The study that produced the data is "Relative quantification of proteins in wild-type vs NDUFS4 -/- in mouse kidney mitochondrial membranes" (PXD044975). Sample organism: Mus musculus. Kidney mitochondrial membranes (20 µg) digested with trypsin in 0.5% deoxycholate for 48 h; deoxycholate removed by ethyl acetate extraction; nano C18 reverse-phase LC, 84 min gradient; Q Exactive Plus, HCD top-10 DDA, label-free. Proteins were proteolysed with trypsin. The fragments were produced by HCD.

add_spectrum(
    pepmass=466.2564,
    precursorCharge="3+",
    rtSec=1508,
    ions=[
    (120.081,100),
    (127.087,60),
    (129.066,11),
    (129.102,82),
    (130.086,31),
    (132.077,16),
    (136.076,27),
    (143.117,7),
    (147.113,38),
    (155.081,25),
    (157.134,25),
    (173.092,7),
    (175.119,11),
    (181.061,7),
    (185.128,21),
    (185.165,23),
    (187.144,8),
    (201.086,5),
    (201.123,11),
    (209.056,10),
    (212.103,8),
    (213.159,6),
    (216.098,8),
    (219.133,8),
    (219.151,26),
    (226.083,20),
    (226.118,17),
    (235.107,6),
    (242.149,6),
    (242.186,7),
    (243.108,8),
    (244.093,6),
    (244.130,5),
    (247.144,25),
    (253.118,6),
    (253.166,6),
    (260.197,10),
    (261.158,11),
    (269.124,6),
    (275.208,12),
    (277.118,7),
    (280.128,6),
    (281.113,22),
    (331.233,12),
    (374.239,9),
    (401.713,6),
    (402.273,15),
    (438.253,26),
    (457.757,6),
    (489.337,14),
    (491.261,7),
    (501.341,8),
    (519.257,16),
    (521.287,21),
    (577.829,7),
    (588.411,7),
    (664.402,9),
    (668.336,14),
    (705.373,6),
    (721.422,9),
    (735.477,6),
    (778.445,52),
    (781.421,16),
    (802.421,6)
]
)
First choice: NQLLRPDADLNK (prob. 0.90)
Mods: none
Formula: C59H101N19O20
Error: +0.2 ppm
Matched intensity: 22%
Bond coverage: 5 of 11
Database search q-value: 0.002
From protein: Dipeptidase 1 (Dpep1, P31428)
Position in protein: 49-60
Organism: Mus musculus
Cleavage: one end was not made by the enzyme
Annotation:
129.102  y1-H2O
130.086  y1-NH3
147.113  y1
226.083  b2-NH3
243.108  b2
244.130  y2-NH3
261.158  y2
374.239  y3
521.287  y9 2+
577.829  y10 2+